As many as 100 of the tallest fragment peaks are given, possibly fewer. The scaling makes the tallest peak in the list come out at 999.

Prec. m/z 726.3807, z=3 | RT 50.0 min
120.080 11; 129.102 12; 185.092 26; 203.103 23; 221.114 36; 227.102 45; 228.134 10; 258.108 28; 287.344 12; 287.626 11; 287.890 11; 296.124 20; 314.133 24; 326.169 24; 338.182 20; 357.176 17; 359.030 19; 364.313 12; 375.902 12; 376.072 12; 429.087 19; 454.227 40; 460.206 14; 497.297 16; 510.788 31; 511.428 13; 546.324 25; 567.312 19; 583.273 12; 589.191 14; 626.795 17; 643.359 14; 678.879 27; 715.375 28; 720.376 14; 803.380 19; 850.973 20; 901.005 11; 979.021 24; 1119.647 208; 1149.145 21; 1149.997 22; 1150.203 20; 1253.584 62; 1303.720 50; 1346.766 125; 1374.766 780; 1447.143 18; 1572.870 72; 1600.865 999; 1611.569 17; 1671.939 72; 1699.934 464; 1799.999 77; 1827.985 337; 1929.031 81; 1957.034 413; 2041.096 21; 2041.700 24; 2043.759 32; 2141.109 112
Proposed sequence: RSRPPMPVVVPSAPEVQETT - 0.90
Mods: none; Elemental formula: C94H157N27O30S; Cleavages seen: 9 of 19; Source protein: Neogenin (NEO1, Q92859); Residues: 1407-1426; Order not fixed by the main ion series: R1-P4, P5-V9, P11-S12, P14-E15
Fragment assignments:
185.092 int PS
203.103 y2-H2O
221.114 y2
227.102 int PE
228.134 int VQ
258.108 int QE
326.169 int PEV
357.176 int EVQ
454.227 int PEVQ
460.206 y4-H2O
497.297 b4
510.788 b9++
583.273 int PEVQE
643.359 b12-H2O++
678.879 b13-H2O++
720.376 parent-H2O+++
803.380 y7
979.021 b18++
1119.647 b10
1303.720 b12
1346.766 a13
1374.766 b13
1572.870 a15
1600.865 b15
1671.939 a16
1699.934 b16
1799.999 a17
1827.985 b17
1929.031 a18
1957.034 b18

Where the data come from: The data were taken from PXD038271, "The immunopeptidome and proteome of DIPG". The sample under study is from Homo sapiens. Measurement was carried out with no protease digestion.